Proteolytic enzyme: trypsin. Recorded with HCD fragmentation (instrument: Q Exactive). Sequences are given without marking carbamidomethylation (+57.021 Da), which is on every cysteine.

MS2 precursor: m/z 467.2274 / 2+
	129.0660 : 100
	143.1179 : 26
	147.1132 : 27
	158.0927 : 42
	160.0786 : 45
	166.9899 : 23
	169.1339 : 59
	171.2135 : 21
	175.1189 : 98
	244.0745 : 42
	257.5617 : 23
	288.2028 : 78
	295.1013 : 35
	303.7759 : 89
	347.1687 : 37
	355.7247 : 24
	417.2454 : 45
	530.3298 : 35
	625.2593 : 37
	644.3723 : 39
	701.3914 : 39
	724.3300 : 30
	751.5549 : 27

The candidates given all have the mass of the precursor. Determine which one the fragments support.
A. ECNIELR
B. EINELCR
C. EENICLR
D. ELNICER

(A)
Matched b and y ions by option: 5 for A, 1 for B, 2 for C and 1 for D.

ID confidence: secure
Fragment matches:
mz,ion
175.1189,y1
288.2028,y2
417.2454,y3
530.3298,y4
644.3723,y5
158.0927,y1-NH3